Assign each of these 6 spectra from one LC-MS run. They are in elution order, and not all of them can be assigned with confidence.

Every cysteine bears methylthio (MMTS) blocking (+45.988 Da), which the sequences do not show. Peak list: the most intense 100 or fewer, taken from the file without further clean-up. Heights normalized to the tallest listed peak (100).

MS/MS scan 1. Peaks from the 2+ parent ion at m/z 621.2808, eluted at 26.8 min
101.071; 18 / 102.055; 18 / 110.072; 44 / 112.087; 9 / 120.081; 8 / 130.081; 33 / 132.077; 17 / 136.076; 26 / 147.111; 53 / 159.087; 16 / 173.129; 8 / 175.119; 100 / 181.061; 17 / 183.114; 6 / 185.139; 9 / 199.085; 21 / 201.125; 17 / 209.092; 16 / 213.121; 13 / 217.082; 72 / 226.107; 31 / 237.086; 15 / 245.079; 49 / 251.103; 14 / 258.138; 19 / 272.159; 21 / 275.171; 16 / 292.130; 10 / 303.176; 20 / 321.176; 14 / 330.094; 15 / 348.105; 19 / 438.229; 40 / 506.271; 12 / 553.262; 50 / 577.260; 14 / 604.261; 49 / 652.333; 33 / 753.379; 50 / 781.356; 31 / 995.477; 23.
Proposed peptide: DENQTVDYQK via the M+2 peak
Chance of being right: 99%
Species: Gallus gallus
Measured neutral mass: 1240.547 Da (M+2 peak)
Order not shown by the fragments: D1-E2, N3-Q4
Peak identities:
y1	147.111
y2	275.171
y3	438.229
y4	553.262
y5	652.333
y6	753.379
y8	995.477
b2	245.079
a2	217.082
imm. Q	101.071
imm. E	102.055
imm. Y	136.076

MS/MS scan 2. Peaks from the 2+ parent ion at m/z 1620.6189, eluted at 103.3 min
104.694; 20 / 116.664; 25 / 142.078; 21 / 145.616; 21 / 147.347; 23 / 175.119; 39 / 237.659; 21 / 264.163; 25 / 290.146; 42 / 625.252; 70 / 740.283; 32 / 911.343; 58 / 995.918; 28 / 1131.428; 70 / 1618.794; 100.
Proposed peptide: GGGGYDGGYGGFDDYGGYNNYGYGNDGYDDR via the M+3 peak
Chance of being right: 55%
Measured neutral mass: 3239.223 Da (M+3 peak)
Peak identities:
y1	175.119
y2	290.146
y5	625.252
y6	740.283
y8	911.343
y10	1131.428

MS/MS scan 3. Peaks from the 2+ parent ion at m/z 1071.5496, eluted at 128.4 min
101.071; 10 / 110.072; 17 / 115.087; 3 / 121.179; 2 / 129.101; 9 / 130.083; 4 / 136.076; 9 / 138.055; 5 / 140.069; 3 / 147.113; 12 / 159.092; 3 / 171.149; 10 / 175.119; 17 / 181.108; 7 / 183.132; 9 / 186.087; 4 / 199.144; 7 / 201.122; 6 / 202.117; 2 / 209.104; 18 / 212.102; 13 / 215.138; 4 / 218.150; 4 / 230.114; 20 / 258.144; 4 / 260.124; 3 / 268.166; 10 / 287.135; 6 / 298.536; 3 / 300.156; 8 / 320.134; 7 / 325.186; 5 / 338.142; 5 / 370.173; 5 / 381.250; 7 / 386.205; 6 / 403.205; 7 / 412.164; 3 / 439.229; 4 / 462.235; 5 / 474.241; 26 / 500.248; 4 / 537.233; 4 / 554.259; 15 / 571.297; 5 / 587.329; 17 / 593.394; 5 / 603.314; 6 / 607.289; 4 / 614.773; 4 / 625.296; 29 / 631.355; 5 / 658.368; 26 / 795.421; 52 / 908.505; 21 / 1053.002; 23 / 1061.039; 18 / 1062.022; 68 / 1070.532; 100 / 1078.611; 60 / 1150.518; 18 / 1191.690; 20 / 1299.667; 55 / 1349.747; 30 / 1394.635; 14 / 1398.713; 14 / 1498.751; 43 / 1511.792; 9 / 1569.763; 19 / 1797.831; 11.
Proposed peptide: QTINNACGTIGLIHAIANNR via the M+2 peak
Chance of being right: 99%
Species: Gallus gallus
Measured neutral mass: 2141.085 Da (M+2 peak)
Order not shown by the fragments: Q1-T2, I3-A6, G8-T9, G11-L12
Peak identities:
y1	175.119
y3	403.205
y4	474.241
y5	587.329
y6	658.368
y7	795.421
y8	908.505
y10	1078.611
y11	1191.690
y13	1349.747
y14	1498.751
b2	230.114
b2-H2O	212.102
b3-H2O	325.186
b4-H2O	439.229
b5-NH3	554.259
b6-NH3	625.296
a1	101.071
a2	202.117
p-NH3²⁺	1062.022
HA-CO internal	181.108
NA internal	186.087
HA internal	209.104
TI internal	215.138
imm. H	110.072

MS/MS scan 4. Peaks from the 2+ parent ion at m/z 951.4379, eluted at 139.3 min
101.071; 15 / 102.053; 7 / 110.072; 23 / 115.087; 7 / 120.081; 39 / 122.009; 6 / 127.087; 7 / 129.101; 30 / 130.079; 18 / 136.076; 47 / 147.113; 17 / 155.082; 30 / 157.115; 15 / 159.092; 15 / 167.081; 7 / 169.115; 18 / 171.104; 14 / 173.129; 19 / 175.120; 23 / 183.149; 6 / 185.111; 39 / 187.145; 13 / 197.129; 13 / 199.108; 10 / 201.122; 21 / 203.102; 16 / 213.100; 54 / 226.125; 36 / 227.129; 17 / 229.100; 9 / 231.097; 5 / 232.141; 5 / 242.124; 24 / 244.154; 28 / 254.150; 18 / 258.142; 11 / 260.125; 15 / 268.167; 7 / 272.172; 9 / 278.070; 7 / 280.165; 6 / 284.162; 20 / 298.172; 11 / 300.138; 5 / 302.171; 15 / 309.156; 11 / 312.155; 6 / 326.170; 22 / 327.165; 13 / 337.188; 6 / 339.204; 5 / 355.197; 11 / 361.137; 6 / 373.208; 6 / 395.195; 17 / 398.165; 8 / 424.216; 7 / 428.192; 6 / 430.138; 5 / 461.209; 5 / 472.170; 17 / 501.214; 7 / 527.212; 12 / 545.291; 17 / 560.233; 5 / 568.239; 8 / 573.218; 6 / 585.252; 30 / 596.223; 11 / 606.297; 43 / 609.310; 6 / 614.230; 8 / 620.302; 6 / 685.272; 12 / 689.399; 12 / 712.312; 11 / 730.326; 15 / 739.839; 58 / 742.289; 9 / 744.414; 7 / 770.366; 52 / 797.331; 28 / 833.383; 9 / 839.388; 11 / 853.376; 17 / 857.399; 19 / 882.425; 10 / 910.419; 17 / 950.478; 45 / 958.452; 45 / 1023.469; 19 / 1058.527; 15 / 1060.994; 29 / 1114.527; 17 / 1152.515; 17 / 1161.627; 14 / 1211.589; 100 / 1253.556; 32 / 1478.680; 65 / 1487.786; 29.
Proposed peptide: TTGYPQTEGLLGDCMIR via the M+1 peak
Chance of being right: 99%
Species: Gallus gallus
Measured neutral mass: 1900.861 Da (M+1 peak)
Order not shown by the fragments: P5-Q6, G9-L10, L11-D13, C14-I16
Peak identities:
y1	175.120
y4	568.239
y7	853.376
y9	1023.469
y10	1152.515
y11	1253.556
y13	1478.680
y13²⁺	739.839
b2	203.102
b3	260.125
imm. Q	101.071
imm. E	102.053
imm. Y	136.076

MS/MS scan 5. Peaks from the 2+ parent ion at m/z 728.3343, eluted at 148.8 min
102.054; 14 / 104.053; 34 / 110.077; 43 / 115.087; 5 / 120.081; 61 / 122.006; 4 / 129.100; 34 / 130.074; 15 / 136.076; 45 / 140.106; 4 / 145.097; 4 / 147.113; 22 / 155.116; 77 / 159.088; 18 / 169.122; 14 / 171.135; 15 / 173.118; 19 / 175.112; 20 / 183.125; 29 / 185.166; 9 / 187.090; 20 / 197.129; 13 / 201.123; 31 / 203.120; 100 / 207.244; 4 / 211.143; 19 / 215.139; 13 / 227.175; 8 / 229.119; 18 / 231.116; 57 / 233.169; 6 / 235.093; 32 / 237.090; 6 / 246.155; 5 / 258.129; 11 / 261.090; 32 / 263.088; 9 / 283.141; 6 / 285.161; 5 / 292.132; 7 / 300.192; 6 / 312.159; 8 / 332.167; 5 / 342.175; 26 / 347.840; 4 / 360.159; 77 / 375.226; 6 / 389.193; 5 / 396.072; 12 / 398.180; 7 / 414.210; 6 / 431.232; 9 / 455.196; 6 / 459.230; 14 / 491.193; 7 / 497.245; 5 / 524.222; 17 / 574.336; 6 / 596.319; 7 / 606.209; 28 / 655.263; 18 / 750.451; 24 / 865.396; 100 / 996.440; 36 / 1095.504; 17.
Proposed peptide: VMEVMPLMCDLK via the M+1 peak
Chance of being right: 99%
Species: Gallus gallus
Measured neutral mass: 1454.654 Da (M+1 peak)
Order not shown by the fragments: V1-M2, P6-L7, D10-L11
Peak identities:
y1	147.113
y3	375.226
y4	524.222
y5	655.263
y7	865.396
y8	996.440
y9	1095.504
b2	231.116
b3	360.159
b4	459.230
a2	203.120
a3	332.167
a4	431.232
MCD internal	396.072
PLMCD internal	606.209
imm. E	102.054
imm. M	104.053

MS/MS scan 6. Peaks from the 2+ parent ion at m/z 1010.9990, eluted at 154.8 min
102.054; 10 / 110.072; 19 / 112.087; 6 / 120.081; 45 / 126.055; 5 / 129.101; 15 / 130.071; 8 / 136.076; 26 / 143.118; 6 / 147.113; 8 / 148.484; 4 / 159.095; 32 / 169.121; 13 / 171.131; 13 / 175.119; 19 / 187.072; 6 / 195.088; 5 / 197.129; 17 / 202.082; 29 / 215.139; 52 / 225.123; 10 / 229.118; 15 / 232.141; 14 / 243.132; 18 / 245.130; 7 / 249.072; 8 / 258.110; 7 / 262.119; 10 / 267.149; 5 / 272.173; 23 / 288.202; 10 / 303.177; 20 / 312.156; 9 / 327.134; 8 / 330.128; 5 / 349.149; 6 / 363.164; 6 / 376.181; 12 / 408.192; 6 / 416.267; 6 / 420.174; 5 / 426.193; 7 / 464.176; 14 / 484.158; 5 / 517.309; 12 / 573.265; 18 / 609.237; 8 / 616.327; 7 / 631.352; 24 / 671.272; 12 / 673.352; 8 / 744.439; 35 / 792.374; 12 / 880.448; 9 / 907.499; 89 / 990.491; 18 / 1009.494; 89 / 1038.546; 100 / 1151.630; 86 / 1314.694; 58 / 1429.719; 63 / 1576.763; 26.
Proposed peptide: EISNFDYLMYLNTLAGR via the M+1 peak
Chance of being right: 99%
Species: Gallus gallus
Measured neutral mass: 2019.983 Da (M+1 peak)
Order not shown by the fragments: E1-I2, S3-N4
Peak identities:
y1	175.119
y2	232.141
y3	303.177
y4	416.267
y5	517.309
y6	631.352
y7	744.439
y8	907.499
y9	1038.546
y10	1151.630
y11	1314.694
y12	1429.719
y13	1576.763
b2	243.132
b2-H2O	225.123
b3-H2O	312.156
b4-H2O	426.193
b5-H2O	573.265
a1	102.054
a2	215.139
SN internal	202.082
LM internal	245.130
NF internal	262.119
SNF internal	349.149
SNFD internal	464.176
imm. R-NH3	112.087
imm. F	120.081
imm. Y	136.076

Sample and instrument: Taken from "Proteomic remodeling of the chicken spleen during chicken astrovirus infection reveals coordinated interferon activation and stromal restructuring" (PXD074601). Sample species: Gallus gallus. The study asks how chicken astrovirus infection, linked to white chick syndrome, changes the spleen proteome. Twenty-one-day-old specific-pathogen-free White Leghorn chickens were orally infected with the virus or given PBS, and spleens taken 4 days later were compared by label-free quantitative proteomics and integrated with earlier RNA-seq data. Experimental condition: strain: specific-pathogen-free White Leghorn; material: spleen; time: 4 days post-infection. The digest was prepared with trypsin. The instrument was Q Exactive.